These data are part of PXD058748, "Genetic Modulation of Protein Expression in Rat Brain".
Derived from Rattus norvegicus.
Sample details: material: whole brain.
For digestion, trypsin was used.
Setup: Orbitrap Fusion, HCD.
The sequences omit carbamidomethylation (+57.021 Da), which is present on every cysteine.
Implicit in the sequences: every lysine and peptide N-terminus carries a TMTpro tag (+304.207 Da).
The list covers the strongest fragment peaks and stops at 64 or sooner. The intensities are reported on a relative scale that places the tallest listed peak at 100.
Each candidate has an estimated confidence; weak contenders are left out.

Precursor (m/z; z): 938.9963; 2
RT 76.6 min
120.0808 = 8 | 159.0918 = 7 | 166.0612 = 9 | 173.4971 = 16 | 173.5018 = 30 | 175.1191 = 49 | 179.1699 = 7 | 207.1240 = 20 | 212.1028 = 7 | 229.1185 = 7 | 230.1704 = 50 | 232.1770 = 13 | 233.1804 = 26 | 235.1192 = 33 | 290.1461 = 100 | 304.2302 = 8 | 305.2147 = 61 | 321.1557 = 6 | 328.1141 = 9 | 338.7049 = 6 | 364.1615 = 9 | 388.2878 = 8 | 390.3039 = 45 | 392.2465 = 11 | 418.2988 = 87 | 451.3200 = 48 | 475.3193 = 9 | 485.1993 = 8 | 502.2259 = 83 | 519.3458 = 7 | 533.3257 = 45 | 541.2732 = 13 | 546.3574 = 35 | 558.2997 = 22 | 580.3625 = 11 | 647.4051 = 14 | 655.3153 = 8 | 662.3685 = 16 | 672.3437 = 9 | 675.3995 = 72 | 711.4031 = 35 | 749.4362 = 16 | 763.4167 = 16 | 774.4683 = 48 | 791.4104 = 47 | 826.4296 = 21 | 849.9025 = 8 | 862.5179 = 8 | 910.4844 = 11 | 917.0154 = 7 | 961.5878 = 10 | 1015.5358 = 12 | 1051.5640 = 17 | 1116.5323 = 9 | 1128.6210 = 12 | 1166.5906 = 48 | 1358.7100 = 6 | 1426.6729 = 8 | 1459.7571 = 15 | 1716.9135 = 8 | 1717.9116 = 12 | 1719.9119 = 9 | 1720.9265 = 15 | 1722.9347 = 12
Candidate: LDEEFLDMEK [99%]
Modifications: only the fixed ones
Chemical formula: C71[13C]14H135N13[15N]4O27S
Calculated mass: 1875.9785 Da
Precursor mass error: -0.2 ppm
Cleavages seen: 8 of 9
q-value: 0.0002
Taxon: Rattus norvegicus
Measured neutral mass: 1875.978 Da
Peak assignments:
451.3200,y1
580.3625,y2
711.4031,y3
826.4296,y4
418.2988,b1
533.3257,b2
662.3685,b3
791.4104,b4
1051.5640,b6
1166.5906,b7
1426.6729,b9
390.3039,a1
763.4167,a4
120.0808,F immonium
305.2147,whole tag
Likely interfering peptide: LQEVPHEGPMCDLLWSDPDDR, charge 3, m/z 938.44; its peaks: y1 175.1191, y2 290.1461, y4 502.2259, b2 546.3574, b3 675.3995, b4 774.4683, y9 1116.5323